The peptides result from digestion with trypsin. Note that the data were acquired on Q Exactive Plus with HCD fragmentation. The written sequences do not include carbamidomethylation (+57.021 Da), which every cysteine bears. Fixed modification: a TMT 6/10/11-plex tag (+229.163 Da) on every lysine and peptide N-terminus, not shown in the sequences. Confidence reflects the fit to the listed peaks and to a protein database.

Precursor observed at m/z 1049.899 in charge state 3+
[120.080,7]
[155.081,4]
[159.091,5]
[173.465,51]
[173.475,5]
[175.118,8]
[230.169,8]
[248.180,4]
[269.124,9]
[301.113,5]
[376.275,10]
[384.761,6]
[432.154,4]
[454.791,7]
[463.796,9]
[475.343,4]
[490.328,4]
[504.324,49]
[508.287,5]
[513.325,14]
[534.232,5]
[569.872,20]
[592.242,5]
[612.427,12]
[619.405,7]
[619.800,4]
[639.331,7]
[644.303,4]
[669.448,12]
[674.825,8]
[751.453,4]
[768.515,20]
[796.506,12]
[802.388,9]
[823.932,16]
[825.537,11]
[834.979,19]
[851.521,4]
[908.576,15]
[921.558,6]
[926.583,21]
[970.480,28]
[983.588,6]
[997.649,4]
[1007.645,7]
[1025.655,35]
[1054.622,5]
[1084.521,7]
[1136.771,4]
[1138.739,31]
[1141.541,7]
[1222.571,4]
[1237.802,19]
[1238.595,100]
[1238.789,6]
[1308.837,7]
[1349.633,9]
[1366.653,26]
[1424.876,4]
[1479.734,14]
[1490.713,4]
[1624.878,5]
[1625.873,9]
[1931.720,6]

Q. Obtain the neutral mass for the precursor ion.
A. By the relation M = (m/z − 1.00728) × 3, M is 3146.675 Da.

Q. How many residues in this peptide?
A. 28 residues in total.

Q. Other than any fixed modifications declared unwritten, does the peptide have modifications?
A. No modifications to list.

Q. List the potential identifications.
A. LGLVGVGTVLVADNMIQPGNPAYMAYVR [confident]

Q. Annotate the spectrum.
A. 175.118 y1, 508.287 y4, 639.331 y5, 802.388 y6, 970.480 y8, 1084.521 y9, 1141.541 y10, 1238.595 y11, 619.800 y11++, 1366.653 y12, 1479.734 y13, 612.427 b4, 669.448 b5, 768.515 b6, 825.537 b7, 926.583 b8, 1025.655 b9, 1138.739 b10, 1237.802 b11, 1308.837 b12, 1349.633 y12-NH3, 908.576 b8-H2O, 1007.645 b9-H2O, 155.081 int. PG, 269.124 int. PGN, 301.113 int. ADN, 432.154 int. ADNM, 230.169 intact tag

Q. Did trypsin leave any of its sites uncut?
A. Zero missed sites.

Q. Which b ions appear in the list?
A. b4, b5, b6, b7, b8, b9, b10, b11 and b12.

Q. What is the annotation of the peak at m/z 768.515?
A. The peak at m/z 768.515 is b6: the first 6 residues (LGLVGV), charge 1+.